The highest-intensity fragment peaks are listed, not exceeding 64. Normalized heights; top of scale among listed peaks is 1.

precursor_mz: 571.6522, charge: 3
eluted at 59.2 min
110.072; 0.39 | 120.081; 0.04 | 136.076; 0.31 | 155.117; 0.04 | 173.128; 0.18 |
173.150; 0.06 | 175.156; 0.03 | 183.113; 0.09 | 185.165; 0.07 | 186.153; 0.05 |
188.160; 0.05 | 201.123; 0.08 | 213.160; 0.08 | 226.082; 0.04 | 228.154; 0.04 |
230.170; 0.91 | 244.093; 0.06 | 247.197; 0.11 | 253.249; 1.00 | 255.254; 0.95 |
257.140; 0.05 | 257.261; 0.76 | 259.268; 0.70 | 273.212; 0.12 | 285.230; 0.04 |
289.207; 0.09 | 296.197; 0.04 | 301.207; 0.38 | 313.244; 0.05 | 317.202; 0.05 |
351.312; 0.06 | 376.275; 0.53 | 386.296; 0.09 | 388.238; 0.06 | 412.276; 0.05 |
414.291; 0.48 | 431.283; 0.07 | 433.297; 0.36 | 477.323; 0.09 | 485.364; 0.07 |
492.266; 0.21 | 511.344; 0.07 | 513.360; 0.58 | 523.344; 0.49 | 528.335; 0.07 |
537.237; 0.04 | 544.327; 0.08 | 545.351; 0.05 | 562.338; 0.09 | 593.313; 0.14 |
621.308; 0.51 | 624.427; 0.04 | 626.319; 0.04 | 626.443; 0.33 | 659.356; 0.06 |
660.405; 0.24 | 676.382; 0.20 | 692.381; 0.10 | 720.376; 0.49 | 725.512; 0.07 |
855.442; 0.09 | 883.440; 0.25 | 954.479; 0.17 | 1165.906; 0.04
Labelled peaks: 376.28: y1 +K(+229.16) | 523.34: y2 +F | 660.41: y3 +H | 492.27: b2 +(+229.16)-FD | 621.31: b3 +E | 720.38: b4 +V | 883.44: b5 +Y | 954.48: b6 +A | 593.31: a3 | 692.38: a4 | 855.44: a5 | 110.07: Imm-H | 120.08: Imm-F | 136.08: Imm-Y | 230.17: whole tag
Matches:
1) (+229.16)-FDEVYAVHFK(+229.16) 0.99
Mods: a TMT 6/10/11-plex tag on the N-terminus and a TMT 6/10/11-plex tag on K10
Formula: C77[13C]8H123N15[15N]2O20
Precursor mass error: +0.5 ppm
Share of listed intensity explained: 37%
Backbone bonds with an ion: 8 of 9
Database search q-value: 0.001
From protein: GST C-terminal domain-containing protein (KIW84_073358, A0A9D4ZX85)
Taxon: Pisum sativum
Order not shown by the fragments: F1-D2

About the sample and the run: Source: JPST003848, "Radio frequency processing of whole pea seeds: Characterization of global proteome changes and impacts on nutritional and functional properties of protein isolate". Material from Lathyrus oleraceus subsp. oleraceus was analysed. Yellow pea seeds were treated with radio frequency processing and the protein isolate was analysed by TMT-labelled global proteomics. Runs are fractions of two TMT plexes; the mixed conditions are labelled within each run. Peptides were produced with trypsin as the protease. Which instrument? Q Exactive.